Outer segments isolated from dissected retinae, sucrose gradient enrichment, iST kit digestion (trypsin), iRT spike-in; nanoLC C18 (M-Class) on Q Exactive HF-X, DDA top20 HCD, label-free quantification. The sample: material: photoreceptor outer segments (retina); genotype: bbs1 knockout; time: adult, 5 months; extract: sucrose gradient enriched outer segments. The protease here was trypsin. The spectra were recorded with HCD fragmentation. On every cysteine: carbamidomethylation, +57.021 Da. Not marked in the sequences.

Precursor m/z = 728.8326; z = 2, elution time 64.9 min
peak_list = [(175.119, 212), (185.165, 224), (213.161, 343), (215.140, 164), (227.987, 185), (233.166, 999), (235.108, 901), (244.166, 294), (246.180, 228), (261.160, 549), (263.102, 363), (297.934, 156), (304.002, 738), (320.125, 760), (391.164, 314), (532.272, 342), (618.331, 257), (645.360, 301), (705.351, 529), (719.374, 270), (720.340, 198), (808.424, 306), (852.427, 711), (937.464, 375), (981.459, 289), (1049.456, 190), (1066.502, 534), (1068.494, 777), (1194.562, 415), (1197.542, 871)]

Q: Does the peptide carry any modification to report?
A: No modifications to list.

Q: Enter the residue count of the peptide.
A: Peptide length = 13 residues.

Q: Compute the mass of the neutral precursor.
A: That works out to 1455.651 Da: (m/z − 1.00728) × 2.

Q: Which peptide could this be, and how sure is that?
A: {"DFGAEEYLNGDVK": "confident, 99%"}

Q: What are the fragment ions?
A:
a2: 235.108
y2: 246.180
b2: 263.102
b3: 320.125
b4: 391.164
y5: 532.272
y6: 645.360
y7: 808.424
y8: 937.464
y9: 1066.502
y11: 1194.562
Probably mixed in: FLESEFSSENLR/2 at m/z 729.35, with y1 175.119, b2 261.160, y6 705.351, y7 852.427, y8 981.459, y9 1068.494, y10 1197.542